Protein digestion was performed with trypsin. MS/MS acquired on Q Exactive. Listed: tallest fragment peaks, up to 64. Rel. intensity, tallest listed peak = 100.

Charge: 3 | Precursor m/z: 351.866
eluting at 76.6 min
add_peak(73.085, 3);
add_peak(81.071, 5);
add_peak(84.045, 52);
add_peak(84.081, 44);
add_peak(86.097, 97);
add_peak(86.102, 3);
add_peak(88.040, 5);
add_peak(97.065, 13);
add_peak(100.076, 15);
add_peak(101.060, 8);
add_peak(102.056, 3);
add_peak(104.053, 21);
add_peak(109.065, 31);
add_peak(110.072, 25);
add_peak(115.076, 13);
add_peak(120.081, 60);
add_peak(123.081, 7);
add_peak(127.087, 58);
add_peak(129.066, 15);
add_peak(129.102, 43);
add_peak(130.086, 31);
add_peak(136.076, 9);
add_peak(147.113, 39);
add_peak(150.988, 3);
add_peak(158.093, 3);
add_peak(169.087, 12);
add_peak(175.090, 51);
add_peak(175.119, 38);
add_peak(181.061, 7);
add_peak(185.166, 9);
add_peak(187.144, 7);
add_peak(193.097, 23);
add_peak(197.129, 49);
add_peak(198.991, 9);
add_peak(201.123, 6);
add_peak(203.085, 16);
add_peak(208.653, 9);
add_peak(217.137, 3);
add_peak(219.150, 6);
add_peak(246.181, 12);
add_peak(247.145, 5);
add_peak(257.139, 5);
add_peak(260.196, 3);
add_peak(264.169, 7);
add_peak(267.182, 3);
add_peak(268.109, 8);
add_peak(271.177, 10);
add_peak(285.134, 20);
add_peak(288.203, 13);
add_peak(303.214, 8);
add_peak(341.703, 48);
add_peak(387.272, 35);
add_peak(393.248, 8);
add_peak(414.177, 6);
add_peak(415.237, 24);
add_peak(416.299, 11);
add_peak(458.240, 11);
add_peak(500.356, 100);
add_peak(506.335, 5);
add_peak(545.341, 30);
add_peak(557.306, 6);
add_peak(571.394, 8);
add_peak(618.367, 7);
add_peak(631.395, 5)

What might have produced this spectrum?
[Gln->pyro-Glu]-QIFHELKR
Chance of being right: 99%
Runners-up: none

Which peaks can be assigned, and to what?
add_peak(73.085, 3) none;
add_peak(81.071, 5) none;
add_peak(84.045, 52) a1;
add_peak(84.081, 44) K-NH3 immonium;
add_peak(86.097, 97) L/I immonium;
add_peak(86.102, 3) none;
add_peak(88.040, 5) none;
add_peak(97.065, 13) none;
add_peak(100.076, 15) none;
add_peak(101.060, 8) none;
add_peak(102.056, 3) E immonium;
add_peak(104.053, 21) none;
add_peak(109.065, 31) none;
add_peak(110.072, 25) H immonium;
add_peak(115.076, 13) none;
add_peak(120.081, 60) F immonium;
add_peak(123.081, 7) none;
add_peak(127.087, 58) none;
add_peak(129.066, 15) none;
add_peak(129.102, 43) none;
add_peak(130.086, 31) none;
add_peak(136.076, 9) none;
add_peak(147.113, 39) none;
add_peak(150.988, 3) none;
add_peak(158.093, 3) y1-NH3;
add_peak(169.087, 12) none;
add_peak(175.090, 51) none;
add_peak(175.119, 38) y1;
add_peak(181.061, 7) none;
add_peak(185.166, 9) none;
add_peak(187.144, 7) none;
add_peak(193.097, 23) none;
add_peak(197.129, 49) a2;
add_peak(198.991, 9) none;
add_peak(201.123, 6) none;
add_peak(203.085, 16) none;
add_peak(208.653, 9) y3 2+;
add_peak(217.137, 3) none;
add_peak(219.150, 6) none;
add_peak(246.181, 12) none;
add_peak(247.145, 5) none;
add_peak(257.139, 5) none;
add_peak(260.196, 3) none;
add_peak(264.169, 7) y4-H2O 2+;
add_peak(267.182, 3) none;
add_peak(268.109, 8) none;
add_peak(271.177, 10) none;
add_peak(285.134, 20) none;
add_peak(288.203, 13) none;
add_peak(303.214, 8) y2;
add_peak(341.703, 48) y5 2+;
add_peak(387.272, 35) none;
add_peak(393.248, 8) none;
add_peak(414.177, 6) int(FHE);
add_peak(415.237, 24) y6 2+;
add_peak(416.299, 11) y3;
add_peak(458.240, 11) none;
add_peak(500.356, 100) none;
add_peak(506.335, 5) none;
add_peak(545.341, 30) y4;
add_peak(557.306, 6) none;
add_peak(571.394, 8) none;
add_peak(618.367, 7) none;
add_peak(631.395, 5) none

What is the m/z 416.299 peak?
m/z 416.299 represents y3, namely the last 3 residues (LKR), charge 1+.